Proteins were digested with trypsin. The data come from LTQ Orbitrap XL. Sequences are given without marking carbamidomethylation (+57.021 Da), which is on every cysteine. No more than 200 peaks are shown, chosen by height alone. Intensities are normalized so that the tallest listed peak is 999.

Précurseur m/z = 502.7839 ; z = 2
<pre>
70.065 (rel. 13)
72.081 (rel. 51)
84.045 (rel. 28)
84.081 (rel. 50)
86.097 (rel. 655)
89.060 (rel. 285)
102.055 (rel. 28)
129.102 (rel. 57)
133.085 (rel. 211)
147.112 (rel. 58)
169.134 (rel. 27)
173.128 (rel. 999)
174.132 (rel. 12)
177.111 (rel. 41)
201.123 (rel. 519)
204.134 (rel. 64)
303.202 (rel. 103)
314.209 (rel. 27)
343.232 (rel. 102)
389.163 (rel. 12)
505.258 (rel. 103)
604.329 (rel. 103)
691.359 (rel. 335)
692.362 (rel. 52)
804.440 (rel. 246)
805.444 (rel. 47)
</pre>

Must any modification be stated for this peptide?
No, nothing to report.

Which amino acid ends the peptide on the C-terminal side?
K, lysine.

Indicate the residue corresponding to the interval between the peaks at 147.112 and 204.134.
Spacing 57.022 -> glycine (G), residue mass 57.021.

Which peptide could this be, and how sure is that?
SLLSVSDVGK
Estimated probability: 99%

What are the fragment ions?
147.112 is y1, 204.134 is y2, 303.202 is y3, 505.258 is y5, 604.329 is y6, 691.359 is y7, 804.440 is y8, 201.123 is b2, 314.209 is b3, 129.102 is y1-H2O, 173.128 is a2, 389.163 is internal SVSD, 72.081 is Imm-V, 84.081 is Imm-K-NH3, 86.097 is Imm-L/I, 174.132 is a2 M+1, 692.362 is y7 M+1, 805.444 is y8 M+1

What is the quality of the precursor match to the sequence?
m/z (calc) = 502.7848; error = -1.7 ppm.

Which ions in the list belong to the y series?
y1, y2, y3, y5, y6, y7 and y8.

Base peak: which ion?
m/z 173.128 corresponds to a2, i.e. the first 2 residues (SL), charge 1+, minus CO.

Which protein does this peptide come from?
Lipopolysaccharide ABC export system, ATP-binding protein (PP_1779, Q88LZ7), residues 2 to 11.